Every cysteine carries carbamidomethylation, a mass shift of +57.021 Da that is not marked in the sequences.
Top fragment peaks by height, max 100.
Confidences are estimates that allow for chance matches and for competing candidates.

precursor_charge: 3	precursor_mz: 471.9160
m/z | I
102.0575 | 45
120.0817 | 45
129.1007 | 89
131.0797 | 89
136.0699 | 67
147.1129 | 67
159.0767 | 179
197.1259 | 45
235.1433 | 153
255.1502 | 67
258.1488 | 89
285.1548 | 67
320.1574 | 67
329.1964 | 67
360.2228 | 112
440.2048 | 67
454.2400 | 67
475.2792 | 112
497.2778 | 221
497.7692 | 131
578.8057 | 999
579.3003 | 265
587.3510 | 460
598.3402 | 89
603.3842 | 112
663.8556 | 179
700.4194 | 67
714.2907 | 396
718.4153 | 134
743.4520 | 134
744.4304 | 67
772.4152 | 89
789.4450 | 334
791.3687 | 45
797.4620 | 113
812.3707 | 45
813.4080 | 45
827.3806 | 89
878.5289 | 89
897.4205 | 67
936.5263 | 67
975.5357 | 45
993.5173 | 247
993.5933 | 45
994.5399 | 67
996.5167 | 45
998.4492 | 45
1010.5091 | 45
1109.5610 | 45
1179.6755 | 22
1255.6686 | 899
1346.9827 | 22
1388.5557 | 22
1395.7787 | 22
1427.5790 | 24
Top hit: SAVYGFADKSQLK (confidence 99%)
Molecular formula: C64H100N16O20; Theoretical neutral mass: 1412.7300 Da; Error: -2.7 ppm; Cleavages seen: 10 of 12; Measured neutral mass: 1412.726 Da
Ion assignments:
| m/z | ion |
|---|---|
| 120.0817 | Imm-F |
| 131.0797 | a2 |
| 147.1129 | y1 |
| 159.0767 | b2 |
| 258.1488 | b3 |
| 475.2792 | y4 |
| 497.2778 | y9++ |
| 578.8057 | y10++ |
| 603.3842 | y5 |
| 663.8556 | y12++ |
| 718.4153 | y6 |
| 772.4152 | y7-NH3 |
| 789.4450 | y7 |
| 936.5263 | y8 |
| 975.5357 | y9-H2O |
| 993.5173 | y9 |
| 1255.6686 | y11 |

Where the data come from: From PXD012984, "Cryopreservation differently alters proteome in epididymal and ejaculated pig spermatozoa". The material is from Sus scrofa domesticus. Conditions of this sample: material: spermatozoa. Proteins were cut into peptides with trypsin. These spectra were measured on TripleTOF 5600.